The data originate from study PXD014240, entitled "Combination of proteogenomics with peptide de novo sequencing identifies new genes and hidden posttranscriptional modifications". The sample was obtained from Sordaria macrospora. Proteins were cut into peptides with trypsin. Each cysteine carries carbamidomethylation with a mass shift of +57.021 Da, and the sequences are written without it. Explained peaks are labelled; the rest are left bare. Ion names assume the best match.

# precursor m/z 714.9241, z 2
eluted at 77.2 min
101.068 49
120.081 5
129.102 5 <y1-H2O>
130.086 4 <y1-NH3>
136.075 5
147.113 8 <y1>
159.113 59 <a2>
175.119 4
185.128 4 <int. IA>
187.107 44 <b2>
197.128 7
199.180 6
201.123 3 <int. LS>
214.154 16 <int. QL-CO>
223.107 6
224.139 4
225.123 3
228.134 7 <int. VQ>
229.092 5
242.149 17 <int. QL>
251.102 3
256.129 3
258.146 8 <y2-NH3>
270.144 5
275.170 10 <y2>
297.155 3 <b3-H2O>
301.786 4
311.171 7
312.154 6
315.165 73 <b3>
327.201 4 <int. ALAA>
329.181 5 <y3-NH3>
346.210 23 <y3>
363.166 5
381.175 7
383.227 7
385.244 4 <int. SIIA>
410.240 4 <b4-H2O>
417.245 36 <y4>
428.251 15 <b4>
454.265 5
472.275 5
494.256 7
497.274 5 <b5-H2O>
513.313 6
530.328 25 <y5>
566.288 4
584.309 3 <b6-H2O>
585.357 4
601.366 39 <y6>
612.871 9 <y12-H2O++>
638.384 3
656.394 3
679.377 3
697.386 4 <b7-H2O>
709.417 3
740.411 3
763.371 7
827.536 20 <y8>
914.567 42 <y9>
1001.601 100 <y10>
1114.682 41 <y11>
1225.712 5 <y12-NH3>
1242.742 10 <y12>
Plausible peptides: {"SVQLSSIIALAAQK": 0.99}
PTMs: none
Monoisotopic mass: 1427.8348 Da
Intensity explained: 77%
Bonds covered: 11 of 13
Protein's organism: Sordaria macrospora
Observed mass: 1427.834 Da